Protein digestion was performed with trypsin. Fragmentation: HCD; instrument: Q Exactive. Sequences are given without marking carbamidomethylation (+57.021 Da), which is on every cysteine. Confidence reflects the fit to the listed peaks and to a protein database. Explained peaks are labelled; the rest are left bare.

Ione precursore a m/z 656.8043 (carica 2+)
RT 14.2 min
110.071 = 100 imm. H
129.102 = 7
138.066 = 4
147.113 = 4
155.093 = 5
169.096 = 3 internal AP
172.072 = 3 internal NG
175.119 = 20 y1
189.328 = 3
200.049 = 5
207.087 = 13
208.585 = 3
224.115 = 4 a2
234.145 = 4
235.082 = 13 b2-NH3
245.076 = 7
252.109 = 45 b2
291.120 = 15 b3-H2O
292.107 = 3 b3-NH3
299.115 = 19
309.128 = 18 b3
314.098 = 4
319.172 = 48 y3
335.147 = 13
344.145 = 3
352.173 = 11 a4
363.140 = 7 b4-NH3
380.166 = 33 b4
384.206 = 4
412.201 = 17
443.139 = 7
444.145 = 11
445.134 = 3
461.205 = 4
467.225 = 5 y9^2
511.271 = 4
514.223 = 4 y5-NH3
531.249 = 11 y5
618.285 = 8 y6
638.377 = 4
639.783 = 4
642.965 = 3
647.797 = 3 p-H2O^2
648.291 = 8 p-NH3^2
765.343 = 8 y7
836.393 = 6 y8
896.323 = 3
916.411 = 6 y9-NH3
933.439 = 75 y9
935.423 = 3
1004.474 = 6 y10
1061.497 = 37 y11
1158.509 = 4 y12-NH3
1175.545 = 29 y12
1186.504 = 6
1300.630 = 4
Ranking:
#1 HNGAPAFSPDGSR, 0.99
PTMs: none | Chemical formula: C55H81N19O19 | Calculated monoisotopic mass: 1311.5956 Da | Error: -1.2 ppm | Explained intensity: 75% | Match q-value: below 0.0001 | Neutral mass: 1311.594 Da | Order not shown by the fragments: P9-D10, G11-S12